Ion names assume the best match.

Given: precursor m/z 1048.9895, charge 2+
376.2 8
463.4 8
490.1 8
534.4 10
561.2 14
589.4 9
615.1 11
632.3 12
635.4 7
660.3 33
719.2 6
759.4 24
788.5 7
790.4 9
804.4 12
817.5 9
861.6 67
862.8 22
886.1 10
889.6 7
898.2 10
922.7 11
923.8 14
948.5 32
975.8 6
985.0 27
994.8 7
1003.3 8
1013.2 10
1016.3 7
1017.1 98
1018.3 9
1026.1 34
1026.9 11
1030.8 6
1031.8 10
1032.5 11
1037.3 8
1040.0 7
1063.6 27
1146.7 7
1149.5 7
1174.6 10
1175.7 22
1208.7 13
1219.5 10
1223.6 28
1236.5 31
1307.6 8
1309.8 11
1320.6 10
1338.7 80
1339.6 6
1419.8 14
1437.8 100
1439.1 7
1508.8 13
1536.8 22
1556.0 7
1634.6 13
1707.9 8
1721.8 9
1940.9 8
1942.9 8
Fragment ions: y1 at 376.2 | y2 at 463.4 | y3 at 534.4 | y4 at 635.4 | y6 at 861.6 | y7 at 948.5 | y8 at 1063.6 | y9 at 1223.6 | y10 at 1338.7 | y11 at 1437.8 | y11^2+ at 719.2 | y12 at 1536.8 | y13^2+ at 804.4 | y14^2+ at 886.1 | b4 at 561.2 | b5 at 660.3 | b6 at 759.4 | b9 at 1149.5 | b10 at 1236.5 | b14 at 1634.6 | b15 at 1721.8 | y10-18 at 1320.6 | y11-18 at 1419.8 | a5 at 632.3 | precursor-18^2+ at 1040.0 | y6 M+1 at 862.8 | y10 M+1 at 1339.6
Interpretation: YYYAVVDC[Carbamidomethyl]DSPETASK[TMT6plex]
Confidence: 99%
Modifications: carbamidomethylation on C8 and a TMT 6/10/11-plex tag on K16
Chemical formula: C90[13C]4H138N19[15N]O32S
Precursor error: +1.6 ppm
Backbone bonds with an ion: 13 of 15
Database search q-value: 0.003
Protein: ESF1 homolog (ESF1, Q9H501)
Protein positions: 433-448
Observed mass: 2095.964 Da
Residues whose order the peaks leave open: P11-E12

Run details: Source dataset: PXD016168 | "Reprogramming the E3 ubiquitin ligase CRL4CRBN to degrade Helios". Sample from Homo sapiens. Recorded for this sample: run type: fraction series; strain: Jurkat; material: cells; health: T-cell acute lymphoblastic leukemia cell line; time: 4 hours; tmt channels: vehicle (DMSO) x3, ALV1 1 µM, ALV2 1 µM; fraction: 10. The digesting enzyme was trypsin. MS/MS on Orbitrap Fusion Lumos, fragmentation by CID. The fragment scans are low resolution (about ±0.5 m/z).